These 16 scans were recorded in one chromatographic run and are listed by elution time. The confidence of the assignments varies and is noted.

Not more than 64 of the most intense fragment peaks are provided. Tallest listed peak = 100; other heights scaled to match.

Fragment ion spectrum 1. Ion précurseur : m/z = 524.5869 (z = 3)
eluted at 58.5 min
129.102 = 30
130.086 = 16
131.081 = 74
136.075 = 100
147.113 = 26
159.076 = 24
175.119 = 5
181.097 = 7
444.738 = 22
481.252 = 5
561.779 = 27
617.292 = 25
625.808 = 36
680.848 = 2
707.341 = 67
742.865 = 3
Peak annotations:
y1	147.11
y9(2+)	561.78
y10(2+)	625.81
y11(2+)	707.34
y12(2+)	742.87
b2	159.08
y1-H2O	129.10
y1-NH3	130.09
y10-NH3(2+)	617.29
a2	131.08
imm. Y	136.08
Putative peptide: SAYQNNGREEYLK - 90%
Modifications: none | Precursor error: +0.8 ppm | Species: Pseudomonas putida | Neutral mass: 1570.739 Da

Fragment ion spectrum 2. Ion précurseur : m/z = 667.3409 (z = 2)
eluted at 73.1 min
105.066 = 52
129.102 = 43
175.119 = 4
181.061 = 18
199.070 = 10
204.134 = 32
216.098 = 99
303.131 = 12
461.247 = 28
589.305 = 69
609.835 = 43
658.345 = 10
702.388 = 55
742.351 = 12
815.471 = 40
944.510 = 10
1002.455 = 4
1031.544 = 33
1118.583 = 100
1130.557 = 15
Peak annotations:
y1	175.12
y4	461.25
y5	589.31
y6	702.39
y7	815.47
y8	944.51
y9	1031.54
y10	1118.58
b2	216.10
b3	303.13
b2-NH3	199.07
Putative peptide: SQSSELIQSAQR - 98%
Modifications: none | Precursor error: +2.9 ppm | Species: Pseudomonas putida | Neutral mass: 1332.667 Da

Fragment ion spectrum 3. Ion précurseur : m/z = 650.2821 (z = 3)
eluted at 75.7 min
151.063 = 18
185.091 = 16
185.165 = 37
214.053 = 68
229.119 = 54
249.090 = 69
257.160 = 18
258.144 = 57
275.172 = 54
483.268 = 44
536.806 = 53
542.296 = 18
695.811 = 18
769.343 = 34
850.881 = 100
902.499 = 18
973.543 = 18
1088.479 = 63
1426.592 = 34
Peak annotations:
y2	275.17
y12(2+)	695.81
y13(2+)	769.34
y14(2+)	850.88
b2	249.09
y2-H2O	257.16
y2-NH3	258.14
y5-H2O	542.30
b2-CH4SO	185.09
ID internal	229.12
Putative peptide: TM(+15.99)YFNDDNRESGIDQK - 90%
Modifications: oxidation on M2 | Precursor error: -1.2 ppm | Species: Pseudomonas putida | Neutral mass: 1947.824 Da

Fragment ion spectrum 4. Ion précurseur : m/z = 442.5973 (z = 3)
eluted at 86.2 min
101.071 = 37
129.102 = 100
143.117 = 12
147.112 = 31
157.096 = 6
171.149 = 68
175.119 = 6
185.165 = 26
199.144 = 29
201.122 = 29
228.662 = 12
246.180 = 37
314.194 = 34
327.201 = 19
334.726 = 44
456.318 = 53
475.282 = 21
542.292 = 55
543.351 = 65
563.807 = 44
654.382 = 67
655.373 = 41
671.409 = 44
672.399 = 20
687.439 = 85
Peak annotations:
y1	147.11
y2	246.18
y4	456.32
y4(2+)	228.66
y5	543.35
y6	671.41
b6	542.29
b7	655.37
y1-H2O	129.10
y6-NH3	654.38
y6-H2O(2+)	327.20
GV internal	157.10
imm. Q	101.07
Putative peptide: AKGVEGLQSPIVK - 99%
Modifications: none | Precursor error: -1.0 ppm | Species: Pseudomonas putida | Neutral mass: 1324.770 Da

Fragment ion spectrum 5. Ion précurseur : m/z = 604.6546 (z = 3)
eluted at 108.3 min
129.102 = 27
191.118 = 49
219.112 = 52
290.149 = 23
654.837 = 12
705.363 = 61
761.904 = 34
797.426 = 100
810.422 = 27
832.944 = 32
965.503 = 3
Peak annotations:
y8	810.42
y12(2+)	654.84
y13(2+)	705.36
y14(2+)	761.90
y15(2+)	797.43
y16(2+)	832.94
b2	219.11
b3	290.15
a2	191.12
Putative peptide: FAALTNIRDPGQAQGPR - 90%
Modifications: none | Precursor error: -1.0 ppm | Species: Pseudomonas putida | Neutral mass: 1810.942 Da

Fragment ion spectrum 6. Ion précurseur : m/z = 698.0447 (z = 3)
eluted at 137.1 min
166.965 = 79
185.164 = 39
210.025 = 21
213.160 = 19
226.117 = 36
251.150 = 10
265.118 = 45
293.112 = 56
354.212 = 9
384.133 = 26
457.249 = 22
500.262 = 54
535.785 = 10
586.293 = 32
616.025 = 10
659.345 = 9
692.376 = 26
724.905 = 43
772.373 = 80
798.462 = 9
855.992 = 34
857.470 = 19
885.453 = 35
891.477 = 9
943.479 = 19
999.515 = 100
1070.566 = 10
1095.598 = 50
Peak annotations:
y6	659.35
y9	999.52
y9(2+)	500.26
y10	1070.57
y10(2+)	535.79
y13(2+)	692.38
y15(2+)	798.46
y17(3+)	616.03
b3	384.13
y8-NH3	885.45
b8-H2O	891.48
Putative peptide: MDHLVLTVIAPDKAGQVER - 90%
Modifications: none | Precursor error: -1.1 ppm | Species: Pseudomonas putida | Neutral mass: 2091.112 Da

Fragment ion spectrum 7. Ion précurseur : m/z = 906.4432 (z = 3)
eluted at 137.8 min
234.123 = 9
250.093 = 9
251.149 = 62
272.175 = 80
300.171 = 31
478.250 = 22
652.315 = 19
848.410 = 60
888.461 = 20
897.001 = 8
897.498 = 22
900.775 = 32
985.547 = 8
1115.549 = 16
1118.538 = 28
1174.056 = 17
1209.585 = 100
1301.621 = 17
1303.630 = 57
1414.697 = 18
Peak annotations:
y7	848.41
y10	1118.54
y13	1303.63
y13(2+)	652.32
y22(2+)	1174.06
y23(2+)	1209.59
b2	300.17
b11	1301.62
b12	1414.70
a2	272.18
precursor-NH3(3+)	900.78
Putative peptide: WLADTENRSDLIGGAGNVSLDDKDR - 90%
Modifications: none | Precursor error: +0.9 ppm | Species: Pseudomonas putida | Neutral mass: 2716.308 Da

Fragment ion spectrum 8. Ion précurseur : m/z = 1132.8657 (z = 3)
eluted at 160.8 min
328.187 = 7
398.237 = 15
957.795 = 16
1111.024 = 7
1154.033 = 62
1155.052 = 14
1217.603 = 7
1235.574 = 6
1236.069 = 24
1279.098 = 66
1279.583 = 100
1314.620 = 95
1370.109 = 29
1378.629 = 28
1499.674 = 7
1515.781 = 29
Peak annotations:
y10	1217.60
y13	1515.78
y21(2+)	1154.03
y22(2+)	1235.57
y23(2+)	1279.10
y24(2+)	1314.62
y25(2+)	1378.63
y27(2+)	1499.67
b3	328.19
y25-NH3(2+)	1370.11
Putative peptide: LDVANQQASYSNGFEAADGQLSANEKQWQAR - 90%
Modifications: none | Precursor error: -0.4 ppm | Species: Pseudomonas putida | Neutral mass: 3395.575 Da

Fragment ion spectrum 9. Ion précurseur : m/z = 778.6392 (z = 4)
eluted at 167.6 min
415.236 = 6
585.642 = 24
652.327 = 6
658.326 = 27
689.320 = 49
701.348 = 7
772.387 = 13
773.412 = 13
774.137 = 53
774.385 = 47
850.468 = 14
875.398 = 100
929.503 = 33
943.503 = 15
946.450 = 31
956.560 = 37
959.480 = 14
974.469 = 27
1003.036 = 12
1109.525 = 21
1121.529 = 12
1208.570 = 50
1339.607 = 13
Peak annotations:
y6	689.32
y7	875.40
y8	974.47
y9	1121.53
y10	1208.57
y11	1339.61
b9-H2O	943.50
Putative peptide: QGVLKNPHSFINTTPHMSFVWGDDNIR picked at isotope +1 - 50%; else QGVLKDPHSFINTTPHMSFVWGDDNIR - 10%
More than one peptide fits the precursor and some of the fragments.
Neutral mass: 3110.528 Da (M+1 peak)

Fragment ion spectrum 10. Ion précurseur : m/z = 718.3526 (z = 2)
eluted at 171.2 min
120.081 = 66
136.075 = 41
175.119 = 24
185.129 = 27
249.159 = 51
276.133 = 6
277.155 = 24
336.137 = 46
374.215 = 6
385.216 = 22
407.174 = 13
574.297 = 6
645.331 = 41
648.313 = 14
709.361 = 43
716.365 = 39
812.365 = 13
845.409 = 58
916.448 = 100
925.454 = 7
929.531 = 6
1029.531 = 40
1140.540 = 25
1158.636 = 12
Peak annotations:
y1	175.12
y4	374.22
y6	574.30
y7	645.33
y8	716.37
y9	845.41
y10	916.45
y11	1029.53
b3	336.14
b4	407.17
AL internal	185.13
GFA internal	276.13
imm. F	120.08
Putative peptide: MGFALAEAAAEAGAR - 99%
Modifications: none | Precursor error: -1.3 ppm | Species: Pseudomonas putida | Neutral mass: 1434.691 Da

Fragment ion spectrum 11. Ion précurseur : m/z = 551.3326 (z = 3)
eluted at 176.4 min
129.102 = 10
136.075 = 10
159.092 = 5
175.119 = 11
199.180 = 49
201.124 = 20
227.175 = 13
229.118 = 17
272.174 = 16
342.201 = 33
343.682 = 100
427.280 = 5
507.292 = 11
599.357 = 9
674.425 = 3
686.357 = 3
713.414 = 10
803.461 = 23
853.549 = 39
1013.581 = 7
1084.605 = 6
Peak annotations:
y8	853.55
y8(2+)	427.28
y9	1013.58
y9(2+)	507.29
y10	1084.61
y11(2+)	599.36
y13(2+)	713.41
b2	227.18
b3	342.20
y1-H2O	129.10
a2	199.18
LD-CO internal	201.12
LD internal	229.12
Putative peptide: LLDILAC(+57.02)PITKGPLK - 90%
Modifications: carbamidomethylation on C7 | Precursor error: +1.0 ppm | Species: Pseudomonas putida | Neutral mass: 1650.976 Da

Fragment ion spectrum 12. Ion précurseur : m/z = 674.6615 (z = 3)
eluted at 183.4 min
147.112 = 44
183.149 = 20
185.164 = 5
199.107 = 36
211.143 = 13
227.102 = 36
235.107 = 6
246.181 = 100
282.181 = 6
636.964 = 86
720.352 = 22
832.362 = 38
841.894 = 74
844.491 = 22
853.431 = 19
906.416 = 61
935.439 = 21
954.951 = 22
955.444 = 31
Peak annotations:
y1	147.11
y2	246.18
y13(2+)	720.35
y15(2+)	841.89
y16(2+)	906.42
y17(2+)	954.95
y17(3+)	636.96
b2	211.14
a2	183.15
PE-CO internal	199.11
PE internal	227.10
Putative peptide: LPEGWANGRDGVDFFDVK - 90%
Modifications: none | Precursor error: -0.8 ppm | Species: Pseudomonas putida | Neutral mass: 2020.963 Da

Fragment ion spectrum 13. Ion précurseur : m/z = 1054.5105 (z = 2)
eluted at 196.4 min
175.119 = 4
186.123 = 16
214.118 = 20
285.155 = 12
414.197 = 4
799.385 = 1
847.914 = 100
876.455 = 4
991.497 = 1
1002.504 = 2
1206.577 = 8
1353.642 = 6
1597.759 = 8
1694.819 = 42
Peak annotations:
y1	175.12
y8	876.46
y11	1206.58
y12	1353.64
y14	1597.76
y14(2+)	799.39
y15	1694.82
y15(2+)	847.91
b2	214.12
b3	285.16
b4	414.20
a2	186.12
Putative peptide: NVAEPPFFSQDEGAMLTVR - 99%
Modifications: none | Precursor error: +1.0 ppm | Species: Pseudomonas putida | Neutral mass: 2107.006 Da

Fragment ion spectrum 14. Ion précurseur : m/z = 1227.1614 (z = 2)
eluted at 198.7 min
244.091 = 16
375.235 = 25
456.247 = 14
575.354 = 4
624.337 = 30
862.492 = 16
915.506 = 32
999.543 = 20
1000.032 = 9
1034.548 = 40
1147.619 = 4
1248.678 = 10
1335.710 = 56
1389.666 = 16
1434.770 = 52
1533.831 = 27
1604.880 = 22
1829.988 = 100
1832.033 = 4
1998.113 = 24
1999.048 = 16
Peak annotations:
y3	375.24
y5	575.35
y8	862.49
y10	1034.55
y11	1147.62
y12	1248.68
y13	1335.71
y14	1434.77
y15	1533.83
y16	1604.88
y18	1829.99
y18(2+)	915.51
y20	1998.11
y20(2+)	999.54
b4	456.25
b6	624.34
QD internal	244.09
Putative peptide: VLQDPAPQAVVSTLGDSSITVSLR - 99%
Modifications: none | Precursor error: -3.7 ppm | Species: Pseudomonas putida | Neutral mass: 2452.308 Da

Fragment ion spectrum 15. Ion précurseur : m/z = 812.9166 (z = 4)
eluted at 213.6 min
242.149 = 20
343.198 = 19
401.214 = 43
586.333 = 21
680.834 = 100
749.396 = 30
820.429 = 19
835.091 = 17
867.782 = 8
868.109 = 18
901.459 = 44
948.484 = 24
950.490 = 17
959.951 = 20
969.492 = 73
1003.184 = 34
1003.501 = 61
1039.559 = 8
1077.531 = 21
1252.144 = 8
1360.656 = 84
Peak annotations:
y3	401.21
y5	586.33
y6	749.40
y7	820.43
y9	1077.53
y11	1360.66
y11(2+)	680.83
y16(2+)	959.95
y22(3+)	867.78
y23(3+)	901.46
y24(3+)	950.49
y25(3+)	969.49
y26(3+)	1003.18
b3	242.15
b4	343.20
b10	948.48
y22(3+)+i	868.11
Putative peptide: AGLTGFTVSNLRIPGFEQPWEQAYGKPER - 90%
Modifications: none | Precursor error: -1.3 ppm | Species: Pseudomonas putida | Neutral mass: 3247.637 Da

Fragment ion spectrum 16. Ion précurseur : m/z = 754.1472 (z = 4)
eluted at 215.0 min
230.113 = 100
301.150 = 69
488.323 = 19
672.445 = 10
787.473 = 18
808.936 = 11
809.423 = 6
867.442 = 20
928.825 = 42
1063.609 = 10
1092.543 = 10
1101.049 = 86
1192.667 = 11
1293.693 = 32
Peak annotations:
y4	488.32
y6	672.45
y7	787.47
y9	1063.61
y10	1192.67
y11	1293.69
y13(2+)	808.94
y19(2+)	1101.05
y23(3+)	867.44
y25(3+)	928.83
b2	230.11
b3	301.15
y19-NH3(2+)	1092.54
Putative peptide: TQAIISAKPATEADWHTEYLDAILSIR - 90%
Modifications: none | Precursor error: +1.3 ppm | Species: Pseudomonas putida | Neutral mass: 3012.560 Da

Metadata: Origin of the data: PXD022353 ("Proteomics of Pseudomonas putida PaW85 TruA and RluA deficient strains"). Biological source: Pseudomonas putida KT2440. Recorded for this sample: strain: PaW85 (KT2440 isogenic); material: whole cells; genotype: truA deletion; medium: M9 glucose + casamino acids; time: mid-log phase. Proteolysis was carried out with trypsin. Spectrometer: LTQ Orbitrap XL.